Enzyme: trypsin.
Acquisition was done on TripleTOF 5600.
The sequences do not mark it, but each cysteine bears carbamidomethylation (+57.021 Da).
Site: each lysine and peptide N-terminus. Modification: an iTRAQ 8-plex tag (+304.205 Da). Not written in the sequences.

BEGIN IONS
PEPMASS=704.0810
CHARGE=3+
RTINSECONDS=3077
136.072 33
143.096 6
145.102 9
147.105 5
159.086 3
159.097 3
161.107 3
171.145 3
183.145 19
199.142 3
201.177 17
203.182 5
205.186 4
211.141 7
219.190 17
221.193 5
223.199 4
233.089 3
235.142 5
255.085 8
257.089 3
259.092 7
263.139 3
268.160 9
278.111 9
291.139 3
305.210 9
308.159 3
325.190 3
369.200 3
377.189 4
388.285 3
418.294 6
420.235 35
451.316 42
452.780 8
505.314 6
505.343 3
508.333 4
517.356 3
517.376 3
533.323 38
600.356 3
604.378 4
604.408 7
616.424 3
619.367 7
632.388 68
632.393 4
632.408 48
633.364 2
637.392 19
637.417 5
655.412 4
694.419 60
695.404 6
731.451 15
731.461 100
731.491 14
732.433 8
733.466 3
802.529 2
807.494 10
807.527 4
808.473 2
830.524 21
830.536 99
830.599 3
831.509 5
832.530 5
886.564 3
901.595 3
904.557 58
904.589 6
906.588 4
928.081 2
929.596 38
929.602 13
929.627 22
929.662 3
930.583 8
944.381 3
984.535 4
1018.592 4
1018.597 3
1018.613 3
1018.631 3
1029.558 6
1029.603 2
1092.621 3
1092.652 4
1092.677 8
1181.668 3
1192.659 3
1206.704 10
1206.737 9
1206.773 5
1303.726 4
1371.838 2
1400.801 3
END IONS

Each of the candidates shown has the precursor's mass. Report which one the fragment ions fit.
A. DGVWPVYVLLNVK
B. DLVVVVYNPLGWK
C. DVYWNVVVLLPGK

Chosen: B (DLVVVVYNPLGWK).

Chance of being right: 99%
Identified fragments: 451.316 y1 +K, 637.392 y2 +W, 694.419 y3 +G, 807.494 y4 +L, 904.557 y5 +P, 452.780 y5++, 1018.597 y6 +N, 1181.668 y7 +Y, 420.235 b1 +D, 533.323 b2 +L, 632.393 b3 +V, 731.461 b4 +V, 830.524 b5 +V, 929.596 b6 +V, 1092.652 b7 +Y, 1206.704 b8 +N, 802.529 a5, 901.595 a6, 199.142 internal VV, 235.142 internal VY-CO, 263.139 internal VY, 278.111 internal YN, 305.210 tag ion